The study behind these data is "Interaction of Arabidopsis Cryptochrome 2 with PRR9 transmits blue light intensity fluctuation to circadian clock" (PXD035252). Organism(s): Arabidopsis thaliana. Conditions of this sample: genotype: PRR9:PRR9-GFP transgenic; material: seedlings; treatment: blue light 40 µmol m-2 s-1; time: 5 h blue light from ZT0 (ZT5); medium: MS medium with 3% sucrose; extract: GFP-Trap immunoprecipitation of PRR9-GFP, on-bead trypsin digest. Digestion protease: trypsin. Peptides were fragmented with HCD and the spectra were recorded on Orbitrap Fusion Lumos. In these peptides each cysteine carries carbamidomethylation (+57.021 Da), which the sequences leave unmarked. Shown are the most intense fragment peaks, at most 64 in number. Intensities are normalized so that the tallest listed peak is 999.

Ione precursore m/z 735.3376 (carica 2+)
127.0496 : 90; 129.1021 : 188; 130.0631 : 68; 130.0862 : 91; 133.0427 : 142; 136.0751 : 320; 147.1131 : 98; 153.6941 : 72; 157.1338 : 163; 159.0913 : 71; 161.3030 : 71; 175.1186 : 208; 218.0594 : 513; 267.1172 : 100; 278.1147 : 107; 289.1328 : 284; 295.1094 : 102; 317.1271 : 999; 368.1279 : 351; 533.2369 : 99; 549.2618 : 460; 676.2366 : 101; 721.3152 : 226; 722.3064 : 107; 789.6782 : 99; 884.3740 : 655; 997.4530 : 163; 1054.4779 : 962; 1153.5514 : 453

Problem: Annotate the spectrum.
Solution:
y1	175.1186
y5	549.2618
y7	721.3152
y8	884.3740
y9	997.4530
y10	1054.4779
y11	1153.5514
b2	218.0594
b3	317.1271
a1	133.0427
a3	289.1328
imm Y	136.0751

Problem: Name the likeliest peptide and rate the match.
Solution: CGVVGIYGDSEASR (prob. 0.99)

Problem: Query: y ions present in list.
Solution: y1, y5, y7, y8, y9, y10 and y11.

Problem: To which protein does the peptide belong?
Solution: Amidophosphoribosyltransferase 2, chloroplastic (ASE2, Q9STG9), residues 87 to 100; number of other genes with the same peptide: 1.

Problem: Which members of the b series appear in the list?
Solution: b2 and b3.

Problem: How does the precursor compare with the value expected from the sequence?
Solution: Referenced to the computed m/z of 735.3381, the error is -0.7 ppm.